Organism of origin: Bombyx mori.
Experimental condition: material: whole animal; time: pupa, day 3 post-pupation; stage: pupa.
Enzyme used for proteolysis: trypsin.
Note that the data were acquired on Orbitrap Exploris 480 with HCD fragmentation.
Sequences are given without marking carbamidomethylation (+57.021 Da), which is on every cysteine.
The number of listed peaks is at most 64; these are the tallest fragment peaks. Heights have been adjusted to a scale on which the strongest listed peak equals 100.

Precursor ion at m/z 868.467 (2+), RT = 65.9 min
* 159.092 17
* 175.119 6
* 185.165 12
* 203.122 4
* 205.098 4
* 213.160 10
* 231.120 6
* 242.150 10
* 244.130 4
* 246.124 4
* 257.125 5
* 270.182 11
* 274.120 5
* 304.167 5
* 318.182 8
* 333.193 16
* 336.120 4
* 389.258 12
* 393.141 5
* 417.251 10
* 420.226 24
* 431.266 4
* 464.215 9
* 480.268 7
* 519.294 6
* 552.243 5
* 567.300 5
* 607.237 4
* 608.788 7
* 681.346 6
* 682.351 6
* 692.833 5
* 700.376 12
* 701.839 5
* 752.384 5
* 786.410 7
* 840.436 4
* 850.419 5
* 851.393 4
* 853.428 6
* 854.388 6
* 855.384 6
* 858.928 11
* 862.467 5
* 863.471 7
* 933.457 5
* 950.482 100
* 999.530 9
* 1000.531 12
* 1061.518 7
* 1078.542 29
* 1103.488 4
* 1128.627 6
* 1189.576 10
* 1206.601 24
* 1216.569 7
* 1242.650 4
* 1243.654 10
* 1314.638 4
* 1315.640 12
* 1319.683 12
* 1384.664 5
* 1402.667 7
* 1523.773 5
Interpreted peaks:
- 175.119: y1+
- 480.268: y4+
- 567.300: y5+
- 681.346: y6+
- 752.384: y7+
- 853.428: y8+
- 950.482: y9+
- 1078.542: y10+
- 1206.601: y11+
- 1319.683: y12+
- 1523.773: y14+
- 213.160: b2+
- 270.182: b3+
- 417.251: b4+
- 933.457: y9-NH3+
- 1061.518: y10-NH3+
- 1189.576: y11-NH3+
- 185.165: a2+
- 389.258: a4+
- 205.098: internal GF
- 242.150: internal LQ
- 257.125: internal QQ
- 304.167: internal VGF
- 318.182: internal GFL
Proposed sequence: LVGFLQQPTANSPHAR
Confidence: 0.99
Mods: none; Backbone bonds with an ion: 12 of 15; Observed mass: 1734.919 Da; Residues the ladder does not order: L1-V2, P13-A15